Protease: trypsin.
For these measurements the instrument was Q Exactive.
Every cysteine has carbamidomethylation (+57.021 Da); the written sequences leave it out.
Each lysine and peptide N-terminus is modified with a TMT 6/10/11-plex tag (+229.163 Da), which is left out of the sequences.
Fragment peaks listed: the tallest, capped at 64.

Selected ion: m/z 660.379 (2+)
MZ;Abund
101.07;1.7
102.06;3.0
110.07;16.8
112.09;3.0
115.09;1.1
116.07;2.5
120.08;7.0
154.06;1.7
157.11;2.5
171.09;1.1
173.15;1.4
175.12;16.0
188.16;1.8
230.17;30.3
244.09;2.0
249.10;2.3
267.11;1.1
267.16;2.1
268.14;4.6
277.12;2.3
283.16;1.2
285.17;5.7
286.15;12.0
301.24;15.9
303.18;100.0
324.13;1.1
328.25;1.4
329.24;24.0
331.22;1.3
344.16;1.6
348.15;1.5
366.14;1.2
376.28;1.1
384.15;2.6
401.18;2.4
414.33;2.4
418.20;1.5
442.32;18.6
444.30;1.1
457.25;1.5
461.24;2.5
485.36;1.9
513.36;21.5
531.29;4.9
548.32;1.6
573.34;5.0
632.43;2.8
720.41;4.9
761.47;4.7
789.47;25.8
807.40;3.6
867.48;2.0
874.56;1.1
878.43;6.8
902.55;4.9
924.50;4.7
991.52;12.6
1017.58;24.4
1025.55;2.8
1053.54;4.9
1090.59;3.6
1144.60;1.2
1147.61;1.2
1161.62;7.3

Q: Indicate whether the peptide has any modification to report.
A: Nope.

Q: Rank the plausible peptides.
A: VLAFEIDQR (high, 99%)

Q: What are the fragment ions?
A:
303.18  y2
230.17  intact tag
789.47  b5
1017.58  b7
329.24  b1
513.36  b3
442.32  b2
175.12  y1
301.24  a1
991.52  y8
286.15  y2-17
120.08  F immonium
878.43  y7
285.17  y2-18
531.29  y4
902.55  b6
761.47  a5
807.40  y6
102.06  E immonium
112.09  R-17 immonium
461.24  internal LAFE
157.11  y1-18
414.33  a2
401.18  y3-17
277.12  internal FE
244.09  internal DQ
485.36  a3
101.07  Q immonium
418.20  y3
348.15  internal AFE
874.56  a6